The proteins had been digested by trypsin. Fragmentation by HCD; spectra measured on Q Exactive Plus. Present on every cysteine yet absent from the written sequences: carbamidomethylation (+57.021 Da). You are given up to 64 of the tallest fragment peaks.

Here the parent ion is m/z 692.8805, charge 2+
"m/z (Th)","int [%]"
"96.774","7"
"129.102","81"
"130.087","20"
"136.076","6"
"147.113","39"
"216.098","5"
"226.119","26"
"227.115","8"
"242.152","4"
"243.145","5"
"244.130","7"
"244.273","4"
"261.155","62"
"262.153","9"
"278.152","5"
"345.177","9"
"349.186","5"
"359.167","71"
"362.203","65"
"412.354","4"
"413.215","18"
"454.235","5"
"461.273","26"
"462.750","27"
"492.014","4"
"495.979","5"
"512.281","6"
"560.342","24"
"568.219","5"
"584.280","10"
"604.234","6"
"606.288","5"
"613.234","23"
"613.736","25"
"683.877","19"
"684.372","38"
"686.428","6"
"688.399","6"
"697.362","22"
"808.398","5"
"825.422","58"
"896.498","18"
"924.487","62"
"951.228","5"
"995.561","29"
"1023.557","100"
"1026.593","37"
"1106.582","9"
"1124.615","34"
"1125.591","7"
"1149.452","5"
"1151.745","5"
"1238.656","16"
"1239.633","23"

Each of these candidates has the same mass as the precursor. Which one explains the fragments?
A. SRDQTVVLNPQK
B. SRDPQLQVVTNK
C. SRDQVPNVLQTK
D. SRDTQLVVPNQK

Option B.

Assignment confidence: 99%
Annotation: 147.11 [y1+]; 261.16 [y2+]; 362.20 [y3+]; 461.27 [y4+]; 560.34 [y5+]; 688.40 [y6+]; 1026.59 [y9+]; 359.17 [b3+]; 584.28 [b5+]; 697.36 [b6+]; 349.19 [b6++]; 825.42 [b7+]; 413.22 [b7++]; 924.49 [b8+]; 462.75 [b8++]; 1023.56 [b9+]; 512.28 [b9++]; 1124.62 [b10+]; 1238.66 [b11+]; 129.10 [y1-H2O+]; 130.09 [y1-NH3+]; 243.15 [y2-H2O+]; 244.13 [y2-NH3+]; 345.18 [y3-NH3+]; 227.12 [b2-NH3+]; 808.40 [b7-NH3+]; 454.24 [b8-NH3++]; 896.50 [a8+]; 995.56 [a9+]; 683.88 [prec-H2O++]; 684.37 [prec-NH3++]; 216.10 [internal-TN]; 226.12 [internal-PQ]; 242.15 [internal-QL]